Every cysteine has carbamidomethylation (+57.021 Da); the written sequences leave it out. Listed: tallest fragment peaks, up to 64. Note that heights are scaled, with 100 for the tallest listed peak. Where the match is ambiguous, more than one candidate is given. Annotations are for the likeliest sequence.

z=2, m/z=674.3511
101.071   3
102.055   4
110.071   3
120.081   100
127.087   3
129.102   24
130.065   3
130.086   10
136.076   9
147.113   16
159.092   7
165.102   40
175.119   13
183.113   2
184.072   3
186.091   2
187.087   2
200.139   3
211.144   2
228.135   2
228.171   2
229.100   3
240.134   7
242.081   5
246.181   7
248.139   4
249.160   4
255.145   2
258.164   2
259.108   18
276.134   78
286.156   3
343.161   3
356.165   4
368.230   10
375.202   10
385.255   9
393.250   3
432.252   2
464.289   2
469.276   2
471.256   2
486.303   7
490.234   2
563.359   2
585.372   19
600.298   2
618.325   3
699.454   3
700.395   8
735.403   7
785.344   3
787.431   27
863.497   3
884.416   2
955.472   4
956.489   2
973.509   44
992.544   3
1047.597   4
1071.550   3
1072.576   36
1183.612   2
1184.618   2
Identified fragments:
175.119,y1
385.255,y3
486.303,y4
585.372,y5
700.395,y6
787.431,y7
973.509,y8
1072.576,y9
276.134,b2
375.202,b3
368.230,y3-NH3
469.276,y4-NH3
956.489,y8-NH3
1183.612,y10-NH3
259.108,b2-NH3
248.139,a2
200.139,QV-CO internal
211.144,PL internal
228.135,QV internal
286.156,VW internal
101.071,immonium Q
120.081,immonium F
159.092,immonium W
1184.618,y10-NH3 isotope
Peptide matches: {"FQVWSDVTPLR": "good, 90%"}
Chemical formula: C63H94N16O17
Monoisotopic mass: 1346.6983 Da
Precursor error: -7.9 ppm
Share of listed intensity explained: 66%
Bond coverage: 8 of 10
Source protein: 72 kDa type IV collagenase (MMP2, P08253)
Location: 148-158
Protein's organism: Homo sapiens
Neutral mass: 1346.688 Da
Order taken from the database: F1-Q2, P9-L10

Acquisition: The sample is from Homo sapiens. Fragmentation by HCD.